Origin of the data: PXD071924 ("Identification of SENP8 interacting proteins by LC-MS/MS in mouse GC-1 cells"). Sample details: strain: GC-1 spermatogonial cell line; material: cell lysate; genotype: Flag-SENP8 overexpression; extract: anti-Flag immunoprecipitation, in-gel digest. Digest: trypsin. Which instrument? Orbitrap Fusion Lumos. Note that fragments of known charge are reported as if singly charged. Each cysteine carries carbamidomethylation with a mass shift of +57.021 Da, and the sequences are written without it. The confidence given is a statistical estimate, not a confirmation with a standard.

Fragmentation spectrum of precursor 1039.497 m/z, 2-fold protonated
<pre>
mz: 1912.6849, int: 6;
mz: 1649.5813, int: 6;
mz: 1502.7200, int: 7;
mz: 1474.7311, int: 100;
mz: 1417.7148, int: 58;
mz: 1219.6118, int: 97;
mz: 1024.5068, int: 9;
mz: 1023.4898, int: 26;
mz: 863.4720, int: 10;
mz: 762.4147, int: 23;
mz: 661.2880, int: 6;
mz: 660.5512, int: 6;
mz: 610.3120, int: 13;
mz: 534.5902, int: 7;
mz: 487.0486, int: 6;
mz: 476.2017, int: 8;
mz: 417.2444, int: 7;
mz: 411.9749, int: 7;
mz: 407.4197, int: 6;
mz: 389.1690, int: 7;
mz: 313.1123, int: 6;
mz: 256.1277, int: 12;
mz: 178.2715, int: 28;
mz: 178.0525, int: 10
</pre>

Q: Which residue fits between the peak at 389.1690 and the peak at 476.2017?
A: The separation is 87.0327, consistent with serine (S) at residue mass 87.0320.

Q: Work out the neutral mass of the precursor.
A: First m/z − 1.00728, then × 2: 2076.979 Da.

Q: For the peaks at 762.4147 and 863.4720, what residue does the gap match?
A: That is a gap of 101.0573, so it matches threonine (T) (residue mass 101.0477).

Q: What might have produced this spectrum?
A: SSVDSQGPTPVCTPTFLER
Match probability: 0.99

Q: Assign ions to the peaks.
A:
256.13,b3-H2O
389.17,b4
417.24,y3
476.20,b5
610.31,y10++
661.29,b7
762.41,y6
863.47,y7
1023.49,y8
1219.61,y10
1417.71,y12
1474.73,y13

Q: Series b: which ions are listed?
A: b4, b5 and b7.

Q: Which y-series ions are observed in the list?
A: y3, y6, y7, y8, y10, y12 and y13.

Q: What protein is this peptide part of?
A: MKI67 FHA domain-interacting nucleolar phosphoprotein (Nifk, Q91VE6), residues 249 to 267.